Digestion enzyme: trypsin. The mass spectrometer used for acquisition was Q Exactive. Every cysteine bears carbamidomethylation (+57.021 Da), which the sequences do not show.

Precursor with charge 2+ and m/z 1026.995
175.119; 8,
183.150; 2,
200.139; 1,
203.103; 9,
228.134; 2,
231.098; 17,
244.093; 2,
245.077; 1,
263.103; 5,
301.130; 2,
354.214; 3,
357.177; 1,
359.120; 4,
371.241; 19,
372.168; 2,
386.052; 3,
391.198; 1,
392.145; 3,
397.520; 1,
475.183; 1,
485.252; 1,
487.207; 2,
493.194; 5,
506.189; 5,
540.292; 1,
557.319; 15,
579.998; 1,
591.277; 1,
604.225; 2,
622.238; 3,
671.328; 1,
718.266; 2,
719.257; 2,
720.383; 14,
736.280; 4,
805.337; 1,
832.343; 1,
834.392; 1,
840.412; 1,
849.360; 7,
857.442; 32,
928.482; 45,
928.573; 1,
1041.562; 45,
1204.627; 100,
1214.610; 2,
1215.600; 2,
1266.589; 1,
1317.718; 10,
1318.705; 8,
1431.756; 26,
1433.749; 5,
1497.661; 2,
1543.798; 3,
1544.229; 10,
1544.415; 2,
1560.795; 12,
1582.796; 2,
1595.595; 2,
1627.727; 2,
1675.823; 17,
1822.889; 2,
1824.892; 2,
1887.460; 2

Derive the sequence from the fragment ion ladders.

A neutral mass of 2051.975 Da follows from the precursor at m/z 1026.995 with charge 2+.

y series, read from the C-terminus, beginning at water plus a proton (19.018):
y1 175.119: +156.101 = R
y3 371.241: +196.122 = a gap that could be P + V
y4 557.319: +186.078 = W
y5 720.383: +163.064 = Y
y6 857.442: +137.059 = H
y7 928.482: +71.040 = A
y8 1041.562: +113.080 = L/I
y9 1204.627: +163.065 = Y
y10 1317.718: +113.091 = L/I
y11 1431.756: +114.038 = N
y12 1560.795: +129.039 = E
y13 1675.823: +115.028 = D
y14 1822.889: +147.066 = F
Taking the last y ion from MH+ leaves 230.09 = a gap that could be E + T, or M + V

b series | from N-terminus | start H+ (1.007):
b2 231.098: +230.091 = a gap that could be E + T, or M + V
b4 493.194: +262.096 = a gap that could be D + F, or M + M
b5 622.238: +129.044 = E
b6 736.280: +114.042 = N
b7 849.360: +113.080 = L/I

From these steps alone: [gap 230.091]FDENLYLAHYW[gap 196.122]R. Leu and Ile weigh the same, so both are written L.

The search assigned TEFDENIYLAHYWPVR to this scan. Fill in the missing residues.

230.091 Da is TE, whose residues add up to 230.090.
196.122 Da is PV, whose residues add up to 196.121.
The peptide's calculated mass is 2051.974 Da.

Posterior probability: 0.99
Matched peaks: 175.119: y1, 200.139: internal NI-CO, 203.103: a2, 228.134: internal NI, 231.098: b2, 244.093: internal EN, 245.077: internal DE, 263.103: internal FD, 301.130: internal HY, 354.214: y3-NH3, 357.177: internal ENI, 359.120: internal DEN, 371.241: y3, 372.168: internal AHY, 391.198: internal NIY, 392.145: internal EFD, 475.183: b4-H2O, 485.252: internal YLAH, 487.207: internal HYW, 493.194: b4, 506.189: internal FDEN, 540.292: y4-NH3, 557.319: y4, 604.225: b5-H2O, 622.238: b5, 718.266: b6-H2O, 719.257: b6-NH3, 720.383: y5, 736.280: b6, 832.343: b7-NH3, 840.412: y6-NH3, 849.360: b7, 857.442: y6, 928.482: y7, 1041.562: y8, 1204.627: y9, 1317.718: y10, 1431.756: y11, 1560.795: y12, 1675.823: y13, 1822.889: y14